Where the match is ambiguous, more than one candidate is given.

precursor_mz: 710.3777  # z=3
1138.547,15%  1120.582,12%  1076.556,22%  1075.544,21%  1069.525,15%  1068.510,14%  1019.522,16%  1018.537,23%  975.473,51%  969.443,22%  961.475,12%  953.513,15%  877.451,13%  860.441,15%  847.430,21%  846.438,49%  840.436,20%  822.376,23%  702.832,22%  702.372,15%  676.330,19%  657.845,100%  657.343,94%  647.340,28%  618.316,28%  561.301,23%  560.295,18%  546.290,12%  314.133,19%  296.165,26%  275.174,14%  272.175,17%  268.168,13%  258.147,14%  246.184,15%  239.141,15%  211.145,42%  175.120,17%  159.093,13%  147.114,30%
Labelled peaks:
147.11,y1
246.18,y2
546.29,y5
647.34,y6
860.44,y8
840.44,b8
953.51,b9
Best match: AGIAH[Carbamidomethyl]LYGIAGSTNVTGDQVK (confidence 25%); [Carbamidomethyl]-AGIAHLYGIAGSTNVTGDQVK (confidence 5%)
Positional isomers that this scan does not fully resolve.

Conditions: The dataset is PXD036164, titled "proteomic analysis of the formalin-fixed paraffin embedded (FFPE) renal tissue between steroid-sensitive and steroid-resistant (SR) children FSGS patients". The sample was prepared from Homo sapiens. Conditions of this sample: material: kidney biopsy, formalin-fixed paraffin-embedded; clinical group: focal segmental glomerulosclerosis (children). Protein digestion was performed with trypsin. MS instrument: Q Exactive HF | fragmentation: HCD.